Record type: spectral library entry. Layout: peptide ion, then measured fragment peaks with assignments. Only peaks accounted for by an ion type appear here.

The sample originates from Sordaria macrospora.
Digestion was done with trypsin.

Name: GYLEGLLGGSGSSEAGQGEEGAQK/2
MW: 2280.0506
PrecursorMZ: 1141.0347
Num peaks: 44
187.072 2 int EG
193.097 7 a2
221.092 15 b2
243.134 9 int LE
257.161 4 y2-H2O
258.145 5 y2-NH3
275.171 5 y2
300.155 16 int LEG
334.176 16 b3
346.208 2 y3
403.231 24 y4
413.237 3 int LEGL
463.216 4 b4
492.243 6 a5
502.233 10 b5-H2O
514.265 3 y5-H2O
520.242 11 b5
532.276 22 y5
605.331 25 a6
615.319 11 b6-H2O
633.325 26 b6
661.313 5 y6
718.324 24 y7
728.399 4 b7-H2O
746.403 9 b7
829.368 4 y8-NH3
846.393 5 y8
903.419 36 y9
974.451 32 y10
1103.488 10 y11
1190.531 13 y12
1277.551 14 y13
1334.581 32 y14
1421.606 9 y15
1422.621 12 y15 iso1
1460.612 3 y16-H2O
1478.636 31 y16
1517.624 2 y17-H2O
1518.649 15 y17-NH3
1535.658 100 y17
1630.707 2 y18-H2O
1648.738 34 y18
1761.795 4 y19
1818.874 3 y20
Conf.: 0.99

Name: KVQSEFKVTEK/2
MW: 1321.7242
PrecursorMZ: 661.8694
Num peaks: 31
101.107 7 a1
120.081 2 F immonium
129.102 100 y1-H2O
130.086 7 y1-NH3
147.113 18 y1
210.161 2 b2-H2O
228.171 5 b2
258.146 3 y2-H2O
377.203 14 y3
476.277 4 y4
539.285 7 y9-H2O++
539.777 7 y9-NH3++
548.285 4 y9++
588.822 3 b10++
589.318 7 y10-NH3++
597.823 14 y10++
652.863 15 prec-H2O++
653.354 10 prec-NH3++
719.373 7 b6
751.438 14 y6
847.467 3 b7
880.481 7 y7
928.521 4 b8-H2O
946.538 7 b8
967.510 28 y8
1047.567 4 b9
1077.541 7 y9-H2O
1078.533 16 y9-NH3
1095.567 32 y9
1176.625 5 b10
1194.628 29 y10
Conf.: 0.99